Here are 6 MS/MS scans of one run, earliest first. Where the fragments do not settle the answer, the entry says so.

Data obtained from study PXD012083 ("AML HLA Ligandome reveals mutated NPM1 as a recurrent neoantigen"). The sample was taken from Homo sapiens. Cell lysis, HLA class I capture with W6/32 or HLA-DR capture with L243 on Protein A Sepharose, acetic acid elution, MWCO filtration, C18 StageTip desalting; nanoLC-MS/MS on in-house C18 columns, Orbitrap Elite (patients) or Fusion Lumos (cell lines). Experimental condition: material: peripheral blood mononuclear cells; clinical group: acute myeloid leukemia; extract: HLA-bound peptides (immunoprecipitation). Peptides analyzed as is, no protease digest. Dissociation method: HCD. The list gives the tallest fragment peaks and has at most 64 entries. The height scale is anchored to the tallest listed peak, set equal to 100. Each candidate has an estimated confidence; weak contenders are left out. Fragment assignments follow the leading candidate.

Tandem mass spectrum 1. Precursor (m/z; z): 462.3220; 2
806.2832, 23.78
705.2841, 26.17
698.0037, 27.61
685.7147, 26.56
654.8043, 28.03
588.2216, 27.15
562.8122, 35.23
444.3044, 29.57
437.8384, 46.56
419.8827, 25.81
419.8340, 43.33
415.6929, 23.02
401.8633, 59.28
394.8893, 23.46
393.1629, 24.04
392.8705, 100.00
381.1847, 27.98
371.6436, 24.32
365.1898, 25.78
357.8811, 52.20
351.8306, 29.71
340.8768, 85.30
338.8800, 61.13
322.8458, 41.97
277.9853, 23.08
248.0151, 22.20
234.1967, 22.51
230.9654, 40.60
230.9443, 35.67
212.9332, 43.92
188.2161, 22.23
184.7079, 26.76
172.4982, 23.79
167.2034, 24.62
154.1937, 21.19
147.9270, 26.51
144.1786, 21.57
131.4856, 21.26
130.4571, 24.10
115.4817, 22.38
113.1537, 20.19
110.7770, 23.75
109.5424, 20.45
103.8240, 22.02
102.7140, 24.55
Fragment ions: no assignments
Peptide: unassigned

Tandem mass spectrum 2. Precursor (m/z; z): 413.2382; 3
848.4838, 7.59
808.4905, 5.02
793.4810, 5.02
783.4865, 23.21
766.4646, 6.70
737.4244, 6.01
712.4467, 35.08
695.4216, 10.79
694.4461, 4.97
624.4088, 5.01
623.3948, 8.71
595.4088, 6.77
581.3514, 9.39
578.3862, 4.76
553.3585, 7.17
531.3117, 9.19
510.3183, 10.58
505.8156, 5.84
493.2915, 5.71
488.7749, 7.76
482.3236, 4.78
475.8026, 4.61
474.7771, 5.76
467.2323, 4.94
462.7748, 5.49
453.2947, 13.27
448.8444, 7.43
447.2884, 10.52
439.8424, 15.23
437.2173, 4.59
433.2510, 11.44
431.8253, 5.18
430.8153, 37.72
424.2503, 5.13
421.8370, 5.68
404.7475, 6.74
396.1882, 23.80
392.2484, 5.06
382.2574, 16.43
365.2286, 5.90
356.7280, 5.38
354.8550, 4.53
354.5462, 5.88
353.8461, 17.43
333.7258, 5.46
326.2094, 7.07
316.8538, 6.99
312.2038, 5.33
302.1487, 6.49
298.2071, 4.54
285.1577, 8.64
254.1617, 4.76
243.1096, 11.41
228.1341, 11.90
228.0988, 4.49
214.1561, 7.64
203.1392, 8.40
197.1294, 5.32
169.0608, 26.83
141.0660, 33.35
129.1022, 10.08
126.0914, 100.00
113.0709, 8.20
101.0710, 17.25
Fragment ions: no assignments
Peptide: no confident match

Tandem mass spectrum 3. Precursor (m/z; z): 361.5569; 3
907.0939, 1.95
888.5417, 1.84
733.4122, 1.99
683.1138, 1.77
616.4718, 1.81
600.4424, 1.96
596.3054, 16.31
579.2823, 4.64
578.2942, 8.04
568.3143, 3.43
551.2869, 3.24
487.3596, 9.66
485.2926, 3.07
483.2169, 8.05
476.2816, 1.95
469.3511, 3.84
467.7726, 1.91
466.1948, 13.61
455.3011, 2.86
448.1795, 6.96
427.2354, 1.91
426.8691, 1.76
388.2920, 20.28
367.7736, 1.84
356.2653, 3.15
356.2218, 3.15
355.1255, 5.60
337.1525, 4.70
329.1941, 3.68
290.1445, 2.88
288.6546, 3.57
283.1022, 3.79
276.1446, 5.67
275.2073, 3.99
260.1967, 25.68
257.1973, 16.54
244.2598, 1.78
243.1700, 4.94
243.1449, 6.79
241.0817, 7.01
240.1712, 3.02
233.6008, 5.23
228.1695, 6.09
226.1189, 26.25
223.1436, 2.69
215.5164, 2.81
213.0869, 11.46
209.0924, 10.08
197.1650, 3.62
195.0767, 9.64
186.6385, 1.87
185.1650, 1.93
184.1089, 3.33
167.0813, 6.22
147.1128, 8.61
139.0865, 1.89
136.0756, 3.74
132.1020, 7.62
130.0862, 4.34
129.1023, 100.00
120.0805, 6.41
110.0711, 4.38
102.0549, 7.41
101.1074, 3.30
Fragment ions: no assignments
Peptide: no reliable match

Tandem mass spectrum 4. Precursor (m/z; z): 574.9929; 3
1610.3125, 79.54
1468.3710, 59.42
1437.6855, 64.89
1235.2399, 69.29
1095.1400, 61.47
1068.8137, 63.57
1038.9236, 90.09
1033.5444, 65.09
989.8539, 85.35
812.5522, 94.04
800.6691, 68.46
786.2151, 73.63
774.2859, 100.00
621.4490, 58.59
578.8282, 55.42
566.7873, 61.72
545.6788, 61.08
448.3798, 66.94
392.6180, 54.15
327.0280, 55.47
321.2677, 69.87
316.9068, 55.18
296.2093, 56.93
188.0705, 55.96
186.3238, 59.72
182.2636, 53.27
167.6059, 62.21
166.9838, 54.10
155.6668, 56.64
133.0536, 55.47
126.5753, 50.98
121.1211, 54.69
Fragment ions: no assignments
Peptide: no confident match

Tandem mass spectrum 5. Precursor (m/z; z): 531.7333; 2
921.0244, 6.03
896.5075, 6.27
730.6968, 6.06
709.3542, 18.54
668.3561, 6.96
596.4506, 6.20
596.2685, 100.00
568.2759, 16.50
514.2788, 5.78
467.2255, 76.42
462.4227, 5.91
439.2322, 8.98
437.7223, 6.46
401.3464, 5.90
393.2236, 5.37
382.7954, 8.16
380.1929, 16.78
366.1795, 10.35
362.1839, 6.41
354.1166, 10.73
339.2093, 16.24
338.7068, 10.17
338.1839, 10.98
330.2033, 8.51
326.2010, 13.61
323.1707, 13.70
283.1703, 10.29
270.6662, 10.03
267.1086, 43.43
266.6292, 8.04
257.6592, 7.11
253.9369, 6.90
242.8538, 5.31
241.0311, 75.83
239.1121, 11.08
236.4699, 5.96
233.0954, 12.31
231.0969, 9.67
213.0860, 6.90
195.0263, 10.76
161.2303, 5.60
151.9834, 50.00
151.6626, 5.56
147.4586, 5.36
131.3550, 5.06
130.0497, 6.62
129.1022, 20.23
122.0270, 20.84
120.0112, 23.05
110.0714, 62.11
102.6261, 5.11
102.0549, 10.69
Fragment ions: no assignments
Peptide: no reliable match

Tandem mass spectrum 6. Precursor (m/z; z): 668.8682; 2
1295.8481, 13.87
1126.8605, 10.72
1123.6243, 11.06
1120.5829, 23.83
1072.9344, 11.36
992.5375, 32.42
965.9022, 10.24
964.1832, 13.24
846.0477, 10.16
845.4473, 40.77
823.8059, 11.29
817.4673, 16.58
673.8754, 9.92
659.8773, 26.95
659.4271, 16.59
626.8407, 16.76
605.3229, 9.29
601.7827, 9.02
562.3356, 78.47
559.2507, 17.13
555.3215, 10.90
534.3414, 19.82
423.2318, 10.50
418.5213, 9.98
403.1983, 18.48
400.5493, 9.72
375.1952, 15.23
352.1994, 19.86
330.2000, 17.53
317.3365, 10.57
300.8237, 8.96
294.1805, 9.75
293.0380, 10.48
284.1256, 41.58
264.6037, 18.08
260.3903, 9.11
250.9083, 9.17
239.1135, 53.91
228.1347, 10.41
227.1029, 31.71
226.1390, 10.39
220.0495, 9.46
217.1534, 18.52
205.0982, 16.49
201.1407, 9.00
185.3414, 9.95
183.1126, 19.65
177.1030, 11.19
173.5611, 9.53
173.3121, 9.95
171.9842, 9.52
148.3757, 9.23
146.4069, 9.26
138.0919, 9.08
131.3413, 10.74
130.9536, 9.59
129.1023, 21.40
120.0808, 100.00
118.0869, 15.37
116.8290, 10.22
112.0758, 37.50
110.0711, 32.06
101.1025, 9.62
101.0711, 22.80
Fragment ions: 101.0711 imm Q | 110.0711 imm H | 118.0869 y1 | 120.0808 imm F | 217.1534 y2 | 239.1135 b2 | 284.1256 int PEG | 330.2000 b6^2+ | 352.1994 b3 | 423.2318 b8^2+ | 534.3414 a5 | 559.2507 int PEGFQ | 562.3356 b5 | 845.4473 b8 | 992.5375 b9 | 1120.5829 b10
Peptide: HTLPLPEGFQVV, 95%